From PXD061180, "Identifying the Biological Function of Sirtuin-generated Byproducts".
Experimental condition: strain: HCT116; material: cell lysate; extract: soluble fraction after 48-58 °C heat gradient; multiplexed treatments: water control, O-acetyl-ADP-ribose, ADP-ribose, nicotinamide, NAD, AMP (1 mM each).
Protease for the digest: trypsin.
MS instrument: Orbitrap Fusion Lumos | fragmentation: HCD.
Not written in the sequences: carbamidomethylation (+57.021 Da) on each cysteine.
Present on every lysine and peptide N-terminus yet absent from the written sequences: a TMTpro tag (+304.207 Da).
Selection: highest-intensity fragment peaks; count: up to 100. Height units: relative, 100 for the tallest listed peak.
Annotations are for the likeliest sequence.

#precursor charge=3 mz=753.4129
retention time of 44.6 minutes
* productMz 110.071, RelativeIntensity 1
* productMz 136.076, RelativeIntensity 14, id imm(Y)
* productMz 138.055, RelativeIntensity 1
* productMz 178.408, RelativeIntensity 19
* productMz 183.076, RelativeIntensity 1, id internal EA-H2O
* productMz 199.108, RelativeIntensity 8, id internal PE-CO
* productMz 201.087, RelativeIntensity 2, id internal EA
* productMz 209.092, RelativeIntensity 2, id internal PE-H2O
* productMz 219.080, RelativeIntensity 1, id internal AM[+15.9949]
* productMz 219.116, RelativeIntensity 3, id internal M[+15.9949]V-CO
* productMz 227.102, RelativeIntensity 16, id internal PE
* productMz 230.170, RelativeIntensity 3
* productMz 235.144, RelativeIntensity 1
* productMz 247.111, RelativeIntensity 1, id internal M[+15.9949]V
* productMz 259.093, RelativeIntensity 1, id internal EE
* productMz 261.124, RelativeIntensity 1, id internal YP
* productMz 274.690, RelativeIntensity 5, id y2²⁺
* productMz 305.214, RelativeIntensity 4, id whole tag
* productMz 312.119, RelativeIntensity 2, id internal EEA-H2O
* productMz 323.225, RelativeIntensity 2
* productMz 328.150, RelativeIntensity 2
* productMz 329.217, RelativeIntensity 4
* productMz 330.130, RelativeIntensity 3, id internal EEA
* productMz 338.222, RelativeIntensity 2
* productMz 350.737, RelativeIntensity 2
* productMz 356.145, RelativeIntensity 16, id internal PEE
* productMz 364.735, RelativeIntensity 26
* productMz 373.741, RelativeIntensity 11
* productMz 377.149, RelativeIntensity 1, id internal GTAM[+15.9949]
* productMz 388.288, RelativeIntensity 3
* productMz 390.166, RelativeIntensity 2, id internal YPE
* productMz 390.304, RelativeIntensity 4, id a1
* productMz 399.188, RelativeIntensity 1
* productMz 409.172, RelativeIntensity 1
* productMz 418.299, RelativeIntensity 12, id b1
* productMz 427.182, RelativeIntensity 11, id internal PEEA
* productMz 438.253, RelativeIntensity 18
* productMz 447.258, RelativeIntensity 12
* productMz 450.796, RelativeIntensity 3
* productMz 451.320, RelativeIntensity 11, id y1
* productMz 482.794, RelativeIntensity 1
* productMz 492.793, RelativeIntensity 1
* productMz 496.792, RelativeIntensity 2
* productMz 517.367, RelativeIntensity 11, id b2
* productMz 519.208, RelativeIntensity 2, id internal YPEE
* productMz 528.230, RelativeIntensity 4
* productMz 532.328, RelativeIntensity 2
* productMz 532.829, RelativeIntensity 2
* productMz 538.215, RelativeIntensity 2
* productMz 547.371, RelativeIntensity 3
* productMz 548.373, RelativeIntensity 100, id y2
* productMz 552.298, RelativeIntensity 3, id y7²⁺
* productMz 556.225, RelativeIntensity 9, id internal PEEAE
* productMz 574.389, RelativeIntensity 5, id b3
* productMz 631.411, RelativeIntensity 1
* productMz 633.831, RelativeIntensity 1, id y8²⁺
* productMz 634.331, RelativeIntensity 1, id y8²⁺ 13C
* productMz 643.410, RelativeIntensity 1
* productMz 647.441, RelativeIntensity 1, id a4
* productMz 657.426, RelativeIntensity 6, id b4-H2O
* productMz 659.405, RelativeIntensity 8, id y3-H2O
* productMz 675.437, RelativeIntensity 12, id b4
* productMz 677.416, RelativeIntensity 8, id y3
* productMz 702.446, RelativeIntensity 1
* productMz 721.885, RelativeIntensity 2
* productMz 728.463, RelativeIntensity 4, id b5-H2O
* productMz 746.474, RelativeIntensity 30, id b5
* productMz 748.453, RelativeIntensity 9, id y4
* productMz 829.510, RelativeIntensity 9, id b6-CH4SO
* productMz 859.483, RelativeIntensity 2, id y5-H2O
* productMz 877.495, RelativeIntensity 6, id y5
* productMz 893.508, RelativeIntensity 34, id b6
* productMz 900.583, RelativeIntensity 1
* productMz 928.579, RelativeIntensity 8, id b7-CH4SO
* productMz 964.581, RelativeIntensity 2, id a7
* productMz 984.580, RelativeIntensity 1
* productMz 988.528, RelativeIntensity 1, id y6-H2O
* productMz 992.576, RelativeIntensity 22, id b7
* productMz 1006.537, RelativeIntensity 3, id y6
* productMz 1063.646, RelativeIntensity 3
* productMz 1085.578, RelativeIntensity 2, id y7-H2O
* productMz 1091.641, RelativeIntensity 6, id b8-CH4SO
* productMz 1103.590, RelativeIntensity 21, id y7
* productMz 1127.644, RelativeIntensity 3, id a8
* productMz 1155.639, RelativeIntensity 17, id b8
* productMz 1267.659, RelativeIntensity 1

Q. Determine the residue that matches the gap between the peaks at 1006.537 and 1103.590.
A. The difference is 97.053, which corresponds to proline (P), residue mass 97.053.

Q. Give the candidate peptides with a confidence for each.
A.
* IVGTAM[+15.9949]VYPEEAEPK (99%)

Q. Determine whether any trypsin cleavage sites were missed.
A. No missed sites.